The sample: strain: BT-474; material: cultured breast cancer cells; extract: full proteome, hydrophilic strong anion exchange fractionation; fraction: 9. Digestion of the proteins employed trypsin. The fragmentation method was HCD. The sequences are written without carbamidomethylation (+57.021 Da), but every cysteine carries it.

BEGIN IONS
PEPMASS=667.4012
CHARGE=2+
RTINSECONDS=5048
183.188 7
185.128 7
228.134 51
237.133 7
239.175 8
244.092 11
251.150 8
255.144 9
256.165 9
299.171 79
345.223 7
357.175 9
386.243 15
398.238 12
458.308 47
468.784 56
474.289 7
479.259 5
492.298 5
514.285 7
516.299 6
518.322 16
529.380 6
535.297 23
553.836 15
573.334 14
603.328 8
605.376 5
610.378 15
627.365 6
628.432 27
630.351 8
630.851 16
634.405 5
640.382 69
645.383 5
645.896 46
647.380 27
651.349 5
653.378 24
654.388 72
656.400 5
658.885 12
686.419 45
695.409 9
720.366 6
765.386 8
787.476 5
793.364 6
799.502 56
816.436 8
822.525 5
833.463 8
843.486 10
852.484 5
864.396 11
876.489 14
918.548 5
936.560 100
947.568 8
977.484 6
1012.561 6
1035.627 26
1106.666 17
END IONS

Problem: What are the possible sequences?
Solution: {"(carb)-ALAVHLLDLGLR": 0.99}

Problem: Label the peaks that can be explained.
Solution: {"int LA": 185.128, "b2": 228.134, "int VH": 237.133, "int HL": 251.150, "b3": 299.171, "y3": 345.223, "b4": 398.238, "y4": 458.308, "y8^2+": 468.784, "int HLLD": 479.259, "y9^2+": 518.322, "b5": 535.297, "y10^2+": 553.836, "y5": 573.334, "y11^2+": 610.378, "precursor-NH3^2+": 658.885, "y6": 686.419, "y7": 799.502, "b8": 876.489, "y8-H2O": 918.548, "y8": 936.560, "y9": 1035.627, "y10": 1106.666}

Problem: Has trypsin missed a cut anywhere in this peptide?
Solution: No missed sites.

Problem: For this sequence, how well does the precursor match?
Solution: The calculated m/z is 667.4012, so the error is +0.1 ppm.